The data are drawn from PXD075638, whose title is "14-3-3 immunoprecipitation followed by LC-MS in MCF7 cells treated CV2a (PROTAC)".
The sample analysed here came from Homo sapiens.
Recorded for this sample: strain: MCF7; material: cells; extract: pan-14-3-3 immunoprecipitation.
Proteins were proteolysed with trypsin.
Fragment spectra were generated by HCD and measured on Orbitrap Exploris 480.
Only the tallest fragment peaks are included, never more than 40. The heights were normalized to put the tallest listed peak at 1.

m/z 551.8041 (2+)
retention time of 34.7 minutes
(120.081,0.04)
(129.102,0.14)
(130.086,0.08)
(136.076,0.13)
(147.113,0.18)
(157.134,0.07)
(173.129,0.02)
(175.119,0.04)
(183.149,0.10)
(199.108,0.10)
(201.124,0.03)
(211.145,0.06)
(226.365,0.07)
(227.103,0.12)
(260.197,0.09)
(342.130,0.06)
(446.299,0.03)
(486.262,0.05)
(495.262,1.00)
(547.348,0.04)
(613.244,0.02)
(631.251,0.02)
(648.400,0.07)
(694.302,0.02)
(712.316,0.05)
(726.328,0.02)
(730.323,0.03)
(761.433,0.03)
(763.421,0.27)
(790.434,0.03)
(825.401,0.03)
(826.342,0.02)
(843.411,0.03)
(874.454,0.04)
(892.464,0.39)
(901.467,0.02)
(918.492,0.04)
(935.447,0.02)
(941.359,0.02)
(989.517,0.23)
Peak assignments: 495.262: y9^2; 892.464: y8; 763.421: y7; 989.517: y9; 147.113: y1; 129.102: y1-18; 227.103: internal-PE; 199.108: internal-PE-28; 183.149: a2; 260.197: y2; 130.086: y1-17; 648.400: y6; 342.130: internal-PED; 211.145: b2; 486.262: y9-18^2; 874.454: y8-18; 547.348: y5; 843.411: b8; 446.299: y4; 825.401: b8-18; 726.328: b7-18
Best candidate: LPEDTTSVLK
Confidence: 99%
Chemical formula: C48H83N11O18 | Mass error: +1.7 ppm | Bonds covered: 8 of 9 | Precursor neutral mass: 1101.594 Da